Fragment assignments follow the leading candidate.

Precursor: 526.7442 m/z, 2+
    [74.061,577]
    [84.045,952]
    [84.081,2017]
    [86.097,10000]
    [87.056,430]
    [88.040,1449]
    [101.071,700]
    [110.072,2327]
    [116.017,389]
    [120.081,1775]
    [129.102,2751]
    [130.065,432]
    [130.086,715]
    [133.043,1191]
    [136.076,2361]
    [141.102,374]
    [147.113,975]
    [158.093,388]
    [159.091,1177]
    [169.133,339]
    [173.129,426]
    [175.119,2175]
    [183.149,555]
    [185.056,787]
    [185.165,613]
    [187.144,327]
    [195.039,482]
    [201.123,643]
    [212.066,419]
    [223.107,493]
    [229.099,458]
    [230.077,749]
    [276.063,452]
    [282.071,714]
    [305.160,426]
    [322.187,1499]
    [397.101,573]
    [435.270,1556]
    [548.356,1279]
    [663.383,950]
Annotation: 175.119: y1 +R | 322.187: y2 +F | 435.270: y3 +I | 548.356: y4 +I | 663.383: y5 +D | 230.077: b2 +DN | 158.093: y1-NH3 | 305.160: y2-NH3 | 212.066: b2-H2O | 88.040: a1 | 276.063: int. C[Carbamidomethyl]D | 86.097: imm(L/I) | 87.056: imm(N) | 120.081: imm(F) | 133.043: imm(C(cam))
Possible sequences: {"DNC[Carbamidomethyl]DIIFR": "firm, 99%"}
Modified residues: carbamidomethylation on C3; Monoisotopic mass: 1051.4757 Da; Precursor error: -1.7 ppm; Matched intensity: 53%; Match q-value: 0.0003; Protein: Uncharacterized protein (RRG08_013977, A0AAE1DAE7); Location: 299-306; Measured neutral mass: 1051.474 Da; Order taken from the database: D1-N2

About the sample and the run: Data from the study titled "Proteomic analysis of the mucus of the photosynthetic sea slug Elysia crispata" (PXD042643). Sample: Elysia crispata. The sample: material: mucus; time: adult. Digestion: trypsin. Data were collected with HCD fragmentation on Q Exactive.